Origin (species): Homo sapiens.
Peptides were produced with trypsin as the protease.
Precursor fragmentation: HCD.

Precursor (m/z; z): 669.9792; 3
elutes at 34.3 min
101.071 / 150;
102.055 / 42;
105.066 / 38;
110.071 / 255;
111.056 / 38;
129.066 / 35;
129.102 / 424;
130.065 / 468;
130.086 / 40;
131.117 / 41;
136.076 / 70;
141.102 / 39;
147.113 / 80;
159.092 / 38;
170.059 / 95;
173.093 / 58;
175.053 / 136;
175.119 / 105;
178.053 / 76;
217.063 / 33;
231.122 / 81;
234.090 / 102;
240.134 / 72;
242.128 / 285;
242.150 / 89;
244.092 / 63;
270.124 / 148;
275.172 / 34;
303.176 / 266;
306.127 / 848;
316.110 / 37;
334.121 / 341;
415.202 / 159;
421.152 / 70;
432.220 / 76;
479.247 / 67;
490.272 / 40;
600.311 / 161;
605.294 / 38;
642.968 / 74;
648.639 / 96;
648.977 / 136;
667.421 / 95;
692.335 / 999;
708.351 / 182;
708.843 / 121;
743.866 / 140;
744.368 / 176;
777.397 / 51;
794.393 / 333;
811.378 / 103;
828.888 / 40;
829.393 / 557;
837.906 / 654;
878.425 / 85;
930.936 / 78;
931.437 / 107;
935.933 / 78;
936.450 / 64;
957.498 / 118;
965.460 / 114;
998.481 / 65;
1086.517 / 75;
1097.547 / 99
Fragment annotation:
175.119,y1
303.176,y2
432.220,y3
692.335,y5
829.393,y6
415.202,y6^2
479.247,y7^2
600.311,y9^2
708.351,y11^2
743.866,y12^2
794.393,y13^2
837.906,y14^2
334.121,b2
421.152,b3
811.378,y6-H2O
270.124,b2-CH4SO
316.110,b2-H2O
306.127,a2
173.093,internal-TA
101.071,imm Q
102.055,imm E
110.071,imm H
136.076,imm Y
159.092,imm W
744.368,y12^2 iso1
Call: M[+15.9949]WSTATDLEKHPYEQR, probability 99%
Modifications: oxidation on M1 | Molecular formula: C87H130N24O29S | Monoisotopic mass: 2006.9156 Da | Source protein: High mobility group protein B4 (HMGB4, Q8WW32) | Protein positions: 130-145 | Protein's organism: Homo sapiens | Neutral mass: 2006.916 Da | Order taken from the database: M1-W2, T6-D7, L8-E9, P12-Y13